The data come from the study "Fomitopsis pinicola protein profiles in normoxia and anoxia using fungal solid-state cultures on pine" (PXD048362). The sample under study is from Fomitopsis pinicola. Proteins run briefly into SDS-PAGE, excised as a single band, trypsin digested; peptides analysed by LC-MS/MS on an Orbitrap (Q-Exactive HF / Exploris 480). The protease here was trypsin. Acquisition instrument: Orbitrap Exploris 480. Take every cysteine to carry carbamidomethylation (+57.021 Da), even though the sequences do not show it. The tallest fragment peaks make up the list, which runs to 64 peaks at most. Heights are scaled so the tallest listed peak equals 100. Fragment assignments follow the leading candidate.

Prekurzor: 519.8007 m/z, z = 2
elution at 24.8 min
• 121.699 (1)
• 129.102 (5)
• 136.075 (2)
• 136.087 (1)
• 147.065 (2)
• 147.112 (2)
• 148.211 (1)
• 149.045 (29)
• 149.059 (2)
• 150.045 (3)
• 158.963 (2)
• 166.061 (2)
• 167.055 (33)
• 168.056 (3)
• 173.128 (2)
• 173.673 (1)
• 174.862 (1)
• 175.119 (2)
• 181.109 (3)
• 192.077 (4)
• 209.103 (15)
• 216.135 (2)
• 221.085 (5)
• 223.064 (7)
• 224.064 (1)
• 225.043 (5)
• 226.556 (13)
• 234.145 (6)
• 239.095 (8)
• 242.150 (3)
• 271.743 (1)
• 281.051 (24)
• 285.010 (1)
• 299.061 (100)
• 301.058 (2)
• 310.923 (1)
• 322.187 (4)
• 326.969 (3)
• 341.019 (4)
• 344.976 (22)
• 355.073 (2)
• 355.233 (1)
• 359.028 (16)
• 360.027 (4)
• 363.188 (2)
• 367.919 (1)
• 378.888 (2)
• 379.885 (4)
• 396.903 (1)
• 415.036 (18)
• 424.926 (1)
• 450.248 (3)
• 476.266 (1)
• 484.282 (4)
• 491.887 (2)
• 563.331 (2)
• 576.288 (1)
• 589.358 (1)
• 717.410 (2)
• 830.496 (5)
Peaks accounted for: 147.11 y1 +K | 234.15 y2 +S | 363.19 y3 +E | 476.27 y4 +L | 589.36 y5 +I | 717.41 y6 +Q | 830.50 y7 +L | 484.28 y8(2+) +H | 209.10 b2 +AH | 322.19 b3 +L | 450.25 b4 +Q | 563.33 b5 +I | 129.10 y1-H2O | 216.14 y2-H2O | 181.11 a2
ID: AHLQILESK, 0.90
Chemical formula: C46H79N13O14
Calculated mass: 1037.5869 Da
Mass error: -0.1 ppm
Intensity explained: 14%
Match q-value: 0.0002